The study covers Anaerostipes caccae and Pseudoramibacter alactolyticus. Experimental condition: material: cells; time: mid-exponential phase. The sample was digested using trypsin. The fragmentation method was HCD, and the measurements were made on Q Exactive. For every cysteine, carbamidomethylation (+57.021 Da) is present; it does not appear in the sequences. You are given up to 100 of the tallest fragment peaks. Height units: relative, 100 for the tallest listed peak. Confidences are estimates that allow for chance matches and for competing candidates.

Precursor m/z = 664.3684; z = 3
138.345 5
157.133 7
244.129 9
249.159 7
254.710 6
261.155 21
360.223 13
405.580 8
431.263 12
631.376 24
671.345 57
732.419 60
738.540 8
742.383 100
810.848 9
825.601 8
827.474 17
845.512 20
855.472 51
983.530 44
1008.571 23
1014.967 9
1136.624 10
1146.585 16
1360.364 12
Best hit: RGQTLDAIQYLTSLAVNK
Conf.: very high, 99%
Modified residues: none
Molecular formula: C87H147N25O28
Share of listed intensity explained: 86%
Cleavages seen: 10 of 17
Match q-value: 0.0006
Taxon: Pseudoramibacter alactolyticus
Precursor neutral mass: 1990.083 Da
Order not fixed by the main ion series: R1-D6, S13-L14, N17-K18
Marked peaks: 244.129 -> y2-NH3, 261.155 -> y2, 360.223 -> y3, 431.263 -> y4, 631.376 -> y6, 671.345 -> b6, 732.419 -> y7, 742.383 -> b7, 827.474 -> a8, 845.512 -> y8, 855.472 -> b8, 983.530 -> b9, 1008.571 -> y9, 1136.624 -> y10, 1146.585 -> b10